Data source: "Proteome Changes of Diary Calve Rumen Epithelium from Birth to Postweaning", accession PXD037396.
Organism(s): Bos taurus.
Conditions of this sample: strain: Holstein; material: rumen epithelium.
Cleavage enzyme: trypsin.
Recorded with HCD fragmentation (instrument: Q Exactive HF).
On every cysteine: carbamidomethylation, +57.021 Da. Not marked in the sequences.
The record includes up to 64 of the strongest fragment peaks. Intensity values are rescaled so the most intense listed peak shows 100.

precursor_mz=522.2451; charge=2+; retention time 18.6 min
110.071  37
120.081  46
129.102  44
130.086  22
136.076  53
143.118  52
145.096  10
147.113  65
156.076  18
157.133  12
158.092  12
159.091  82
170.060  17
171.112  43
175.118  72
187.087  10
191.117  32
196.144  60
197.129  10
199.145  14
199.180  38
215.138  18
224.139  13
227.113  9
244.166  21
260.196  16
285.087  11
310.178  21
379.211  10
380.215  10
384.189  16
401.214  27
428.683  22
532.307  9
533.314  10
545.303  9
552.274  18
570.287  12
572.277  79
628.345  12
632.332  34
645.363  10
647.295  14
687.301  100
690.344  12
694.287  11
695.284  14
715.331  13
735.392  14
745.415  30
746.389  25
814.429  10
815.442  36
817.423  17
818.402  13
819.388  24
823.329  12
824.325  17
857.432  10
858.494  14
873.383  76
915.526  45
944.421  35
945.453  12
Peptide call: VAWDGNPER
Estimated probability: 99%
Modified residues: none
Monoisotopic mass: 1042.4832 Da
Precursor mass error: -7.2 ppm
Matched intensity: 36%
Cleavages seen: 6 of 8
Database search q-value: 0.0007
Organism: Bos taurus
Precursor neutral mass: 1042.476 Da
Order not shown by the fragments: G5-N6, P7-E8
Matched peaks: 687.301 = y(6); 159.091 = immonium W; 572.277 = y(5); 873.383 = y(7); 175.118 = y(1); 143.118 = a(2); 171.112 = b(2); 944.421 = y(8); 401.214 = y(3); 428.683 = y(7)-NH3++; 384.189 = y(3)-NH3; 158.092 = y(1)-NH3
Likely also present: KGLLSAEVAR (2+, m/z 522.31): 545.303 = y(5); 632.332 = y(6); 745.415 = y(7); 915.526 = y(9)